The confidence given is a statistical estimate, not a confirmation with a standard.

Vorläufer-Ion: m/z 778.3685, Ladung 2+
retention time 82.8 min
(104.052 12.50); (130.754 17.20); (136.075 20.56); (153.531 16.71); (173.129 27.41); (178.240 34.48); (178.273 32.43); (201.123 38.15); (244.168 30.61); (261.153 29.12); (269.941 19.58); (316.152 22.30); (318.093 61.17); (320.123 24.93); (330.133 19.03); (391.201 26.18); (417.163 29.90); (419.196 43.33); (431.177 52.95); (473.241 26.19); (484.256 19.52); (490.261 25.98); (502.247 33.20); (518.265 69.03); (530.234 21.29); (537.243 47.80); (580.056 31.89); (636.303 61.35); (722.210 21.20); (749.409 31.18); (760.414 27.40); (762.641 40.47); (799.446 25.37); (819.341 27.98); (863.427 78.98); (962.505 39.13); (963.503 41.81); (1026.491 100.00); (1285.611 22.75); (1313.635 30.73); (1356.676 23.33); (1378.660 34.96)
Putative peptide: ISDDVYNIVM(+15.99)ENK (prob. 99%)
Theoretical neutral mass: 1554.7236 Da; Explained intensity: 37%; Precursor neutral mass: 1554.722 Da; Stretches of unproven order: I1-S2, N7-I8, V9-E11, N12-K13
Assigned peaks: 1026.491 [y8] | 863.427 [y7] | 636.303 [y5] | 318.093 [internal SDD] | 431.177 [b4] | 201.123 [b2] | 417.163 [internal SDDV] | 261.153 [y2] | 173.129 [a2] | 316.152 [b3] | 136.075 [imm. Y] | 104.052 [imm. M]

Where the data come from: Conditions of this sample: organism: Saccharomyces cerevisiae. For digestion, trypsin was used. Acquired with HCD fragmentation.